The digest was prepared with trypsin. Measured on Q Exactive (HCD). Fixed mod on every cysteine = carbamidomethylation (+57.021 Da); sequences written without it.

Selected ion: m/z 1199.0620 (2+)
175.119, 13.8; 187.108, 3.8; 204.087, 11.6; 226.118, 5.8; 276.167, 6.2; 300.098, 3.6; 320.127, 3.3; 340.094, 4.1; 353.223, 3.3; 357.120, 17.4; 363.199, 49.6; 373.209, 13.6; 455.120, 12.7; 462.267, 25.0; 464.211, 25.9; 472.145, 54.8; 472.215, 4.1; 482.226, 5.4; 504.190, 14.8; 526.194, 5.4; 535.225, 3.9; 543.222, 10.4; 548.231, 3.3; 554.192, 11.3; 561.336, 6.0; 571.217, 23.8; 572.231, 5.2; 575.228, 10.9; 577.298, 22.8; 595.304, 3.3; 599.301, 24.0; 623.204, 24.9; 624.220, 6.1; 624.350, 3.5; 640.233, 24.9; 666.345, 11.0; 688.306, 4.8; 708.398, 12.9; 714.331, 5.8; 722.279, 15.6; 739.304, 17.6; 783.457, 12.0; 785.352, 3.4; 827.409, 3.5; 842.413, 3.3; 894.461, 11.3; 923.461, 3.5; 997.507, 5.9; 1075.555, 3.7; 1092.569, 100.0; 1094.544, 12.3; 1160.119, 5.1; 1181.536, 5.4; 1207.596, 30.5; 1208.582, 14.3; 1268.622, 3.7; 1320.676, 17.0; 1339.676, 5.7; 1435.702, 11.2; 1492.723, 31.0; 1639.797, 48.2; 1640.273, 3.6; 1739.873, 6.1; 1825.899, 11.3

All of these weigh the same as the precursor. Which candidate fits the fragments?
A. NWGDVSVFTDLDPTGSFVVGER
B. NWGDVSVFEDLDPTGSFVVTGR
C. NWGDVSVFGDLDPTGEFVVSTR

Candidate C, NWGDVSVFGDLDPTGEFVVSTR. b and y ions matched in the spectrum: 4 for A, 4 for B and 14 for C.

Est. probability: 90%
Labelled peaks: y10 (1092.569); y3 (363.199); y15 (1639.797); y14 (1492.723); y11 (1207.596); y4 (462.267); y12 (1320.676); y1 (175.119); y6 (708.398); y17 (1825.899); y8 (894.461); y13 (1435.702); y2 (276.167); y5 (561.336); internal-VS (187.108); internal-FGD (320.127)